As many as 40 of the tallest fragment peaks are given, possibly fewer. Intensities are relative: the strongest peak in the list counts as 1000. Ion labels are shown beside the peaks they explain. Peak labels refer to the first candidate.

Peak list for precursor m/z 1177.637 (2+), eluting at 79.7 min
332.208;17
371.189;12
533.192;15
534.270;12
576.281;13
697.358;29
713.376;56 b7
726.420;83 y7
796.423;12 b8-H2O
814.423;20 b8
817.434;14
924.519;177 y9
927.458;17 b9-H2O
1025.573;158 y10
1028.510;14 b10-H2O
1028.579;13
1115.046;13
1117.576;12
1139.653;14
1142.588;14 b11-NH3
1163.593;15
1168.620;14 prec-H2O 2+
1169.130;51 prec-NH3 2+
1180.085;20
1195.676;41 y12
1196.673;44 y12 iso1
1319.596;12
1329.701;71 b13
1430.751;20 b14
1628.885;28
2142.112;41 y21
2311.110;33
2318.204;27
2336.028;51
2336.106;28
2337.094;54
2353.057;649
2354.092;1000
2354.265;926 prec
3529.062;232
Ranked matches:
- LVESQGVTMTLGITPTPNAIVGR (90%)
Explained intensity: 43%
Protein match: Transglutaminase-like domain-containing protein (LOC116057795, A0A8C9YM72)
Position in protein: 78-100

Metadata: Protease used: trypsin. Which instrument? timsTOF Pro.